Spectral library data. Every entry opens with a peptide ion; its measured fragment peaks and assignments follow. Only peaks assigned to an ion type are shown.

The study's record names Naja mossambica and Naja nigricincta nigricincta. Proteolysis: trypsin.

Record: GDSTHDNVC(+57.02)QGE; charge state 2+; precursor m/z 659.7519
130.05 27 y1-H2O
133.04 62 imm. C(cam)
148.06 48 y1
186.09 8 int QG
187.07 23 y2-H2O
205.08 60 y2
253.09 8 int HD
289.10 51 int C(+57.02)Q
315.13 56 y3-H2O
316.11 16 y3-NH3
333.14 17 y3
346.12 10 int C(+57.02)QG
405.16 6 b8-NH3 2+
413.67 17 b8 2+
466.20 9 int HDNV
470.20 12 a5
475.16 7 y4-H2O
476.14 35 y4-NH3
480.18 8 b5-H2O
493.17 19 y4
493.69 6 b9 2+
498.19 15 b5
613.22 25 b6
699.27 8 a7
709.26 9 b7-H2O
710.24 15 b7-NH3
727.26 63 b7
798.33 33 a8
808.32 18 b8-H2O
809.31 28 b8-NH3
826.33 100 b8
958.37 11 y8
969.34 12 b9-NH3
986.36 42 b9
1114.42 13 b10
Est. probability: 99%